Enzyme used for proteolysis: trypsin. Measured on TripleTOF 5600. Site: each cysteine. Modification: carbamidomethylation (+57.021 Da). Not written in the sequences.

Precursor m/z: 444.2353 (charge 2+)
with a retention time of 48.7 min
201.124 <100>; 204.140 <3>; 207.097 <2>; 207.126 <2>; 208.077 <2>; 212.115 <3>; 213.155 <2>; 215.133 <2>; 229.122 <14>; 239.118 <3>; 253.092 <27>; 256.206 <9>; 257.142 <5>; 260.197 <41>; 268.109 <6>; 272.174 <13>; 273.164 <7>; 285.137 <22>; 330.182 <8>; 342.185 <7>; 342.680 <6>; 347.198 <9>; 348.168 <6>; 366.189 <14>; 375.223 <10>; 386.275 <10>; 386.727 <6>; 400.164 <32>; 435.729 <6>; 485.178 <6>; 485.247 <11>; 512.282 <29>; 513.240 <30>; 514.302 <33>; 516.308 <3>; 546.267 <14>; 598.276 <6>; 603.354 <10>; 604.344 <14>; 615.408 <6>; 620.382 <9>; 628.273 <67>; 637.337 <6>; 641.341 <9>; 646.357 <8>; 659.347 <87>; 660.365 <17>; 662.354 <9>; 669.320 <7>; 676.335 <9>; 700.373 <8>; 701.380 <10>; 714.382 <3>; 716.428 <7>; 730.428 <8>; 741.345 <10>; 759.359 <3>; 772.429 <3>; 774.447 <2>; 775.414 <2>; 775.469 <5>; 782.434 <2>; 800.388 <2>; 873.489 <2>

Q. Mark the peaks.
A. 260.197 (y2) | 375.223 (y3) | 512.282 (y4) | 659.347 (y5) | 330.182 (y5 2+) | 772.429 (y6) | 386.727 (y6 2+) | 229.122 (b2) | 513.240 (b4) | 628.273 (b5) | 741.345 (b6) | 641.341 (y5-H2O) | 201.124 (a2) | 485.247 (a4) | 435.729 (precursor-NH3 2+) | 253.092 (internal HD) | 400.164 (internal FHD)

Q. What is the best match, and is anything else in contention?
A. DLFHDLK
Conf.: 0.99